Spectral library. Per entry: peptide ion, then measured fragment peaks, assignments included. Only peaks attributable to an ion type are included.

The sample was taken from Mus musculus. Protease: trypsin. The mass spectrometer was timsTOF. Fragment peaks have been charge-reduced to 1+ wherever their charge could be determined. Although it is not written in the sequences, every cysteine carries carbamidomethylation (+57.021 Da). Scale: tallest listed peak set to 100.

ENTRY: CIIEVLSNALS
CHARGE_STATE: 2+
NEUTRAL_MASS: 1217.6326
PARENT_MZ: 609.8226
86.097 / 100% <L/I immonium>; 615.318 / 15% <b5>
246.127 / 12% <a2>; 87.056 / 10% <N immonium>
274.122 / 8% <b2>; 516.249 / 7% <b4>
201.123 / 6% <y2-H2O>; 219.134 / 5% <y2>
102.055 / 5% <E immonium>; 202.082 / 4% <int SN>
728.404 / 4% <b6>; 797.420 / 4% <b7-H2O>
1000.512 / 4% <b9>
//
Assignment confidence: very high